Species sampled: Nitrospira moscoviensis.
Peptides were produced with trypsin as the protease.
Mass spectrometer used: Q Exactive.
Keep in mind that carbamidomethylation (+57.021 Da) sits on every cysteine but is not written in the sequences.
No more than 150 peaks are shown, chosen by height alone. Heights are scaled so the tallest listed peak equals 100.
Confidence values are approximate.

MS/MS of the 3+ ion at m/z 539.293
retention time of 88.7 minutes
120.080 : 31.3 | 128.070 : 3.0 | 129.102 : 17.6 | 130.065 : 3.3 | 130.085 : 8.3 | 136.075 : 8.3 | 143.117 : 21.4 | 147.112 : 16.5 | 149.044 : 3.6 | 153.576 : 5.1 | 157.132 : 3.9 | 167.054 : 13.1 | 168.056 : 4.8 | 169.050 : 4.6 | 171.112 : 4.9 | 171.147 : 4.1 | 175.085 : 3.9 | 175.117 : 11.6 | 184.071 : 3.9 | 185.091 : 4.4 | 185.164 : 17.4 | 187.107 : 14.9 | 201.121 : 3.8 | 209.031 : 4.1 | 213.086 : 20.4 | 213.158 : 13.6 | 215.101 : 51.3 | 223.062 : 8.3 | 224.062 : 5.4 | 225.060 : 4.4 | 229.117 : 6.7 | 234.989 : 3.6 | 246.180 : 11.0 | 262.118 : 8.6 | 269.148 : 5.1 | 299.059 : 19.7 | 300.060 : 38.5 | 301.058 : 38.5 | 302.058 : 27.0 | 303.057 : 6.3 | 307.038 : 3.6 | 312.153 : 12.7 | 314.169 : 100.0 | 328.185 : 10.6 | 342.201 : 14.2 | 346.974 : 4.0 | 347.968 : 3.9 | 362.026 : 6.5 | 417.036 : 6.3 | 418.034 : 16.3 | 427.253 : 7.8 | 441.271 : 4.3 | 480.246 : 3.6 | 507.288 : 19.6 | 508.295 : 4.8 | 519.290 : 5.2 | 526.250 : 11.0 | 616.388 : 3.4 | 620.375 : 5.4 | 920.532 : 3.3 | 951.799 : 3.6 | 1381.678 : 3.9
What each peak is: y1 +K 147.11 | y2 +V 246.18 | y5 +GGF 507.29 | y6 +I 620.38 | b2 +GL 171.11 | y1-H2O 129.10 | y1-NH3 130.09 | a2 143.12 | Imm-F 120.08 | y5 M+1 508.30
Putative peptide: GLPDVVDVNSIGGFVK
Conf.: 0.90
Calculated mass: 1614.8617 Da
Explained intensity: 19%
Organism: Nitrospira moscoviensis
Observed mass: 1614.857 Da
Stretches of unproven order: G1-L2, P3-S10, G12-F14